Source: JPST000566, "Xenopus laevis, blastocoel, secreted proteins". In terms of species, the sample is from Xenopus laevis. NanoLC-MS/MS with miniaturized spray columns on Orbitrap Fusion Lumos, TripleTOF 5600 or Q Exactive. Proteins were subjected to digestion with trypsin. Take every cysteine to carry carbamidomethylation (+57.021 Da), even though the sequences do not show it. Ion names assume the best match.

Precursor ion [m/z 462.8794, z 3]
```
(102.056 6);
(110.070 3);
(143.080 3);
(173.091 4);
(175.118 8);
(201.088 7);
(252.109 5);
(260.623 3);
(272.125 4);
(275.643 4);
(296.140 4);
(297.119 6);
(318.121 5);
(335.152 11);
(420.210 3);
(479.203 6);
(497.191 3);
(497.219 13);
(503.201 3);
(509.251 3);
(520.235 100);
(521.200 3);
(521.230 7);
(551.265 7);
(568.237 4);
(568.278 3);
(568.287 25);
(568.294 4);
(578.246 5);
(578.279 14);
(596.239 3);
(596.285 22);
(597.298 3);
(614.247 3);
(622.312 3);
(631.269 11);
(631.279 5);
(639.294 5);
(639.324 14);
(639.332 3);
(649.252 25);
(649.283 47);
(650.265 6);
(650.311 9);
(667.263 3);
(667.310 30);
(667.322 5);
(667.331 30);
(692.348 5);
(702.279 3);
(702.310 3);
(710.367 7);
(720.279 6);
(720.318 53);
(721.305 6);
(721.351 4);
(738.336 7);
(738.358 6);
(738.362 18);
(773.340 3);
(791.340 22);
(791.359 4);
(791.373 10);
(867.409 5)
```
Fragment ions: 102.056 E immonium | 110.070 H immonium | 143.080 int. AA | 173.091 int. AE-28 | 175.118 y1 | 201.088 int. AE | 252.109 y4-17^2 | 260.623 y4^2 | 272.125 int. AAE | 296.140 b3 | 318.121 y2-17 | 335.152 y2 | 479.203 b5-18 | 497.219 b5 | 503.201 y4-17 | 520.235 y4 | 521.230 y4 M+1 | 568.287 a6 | 578.279 b6-18 | 596.285 b6 | 597.298 b6 M+1 | 631.269 y5-18 | 639.332 a7 | 649.283 y5 | 650.311 y12^2 | 667.310 b7 | 702.310 y6-18 | 710.367 a8 | 720.318 y6 | 721.351 b8-17 | 738.358 b8 | 773.340 y7-18 | 791.340 y7 | 867.409 b9
Match: SAHNSVAAEGQCR, 0.99
Mods: only the fixed ones | Formula: C53H87N21O21S | Theoretical neutral mass: 1385.6106 Da | Precursor mass error: +4.1 ppm | Share of listed intensity explained: 69% | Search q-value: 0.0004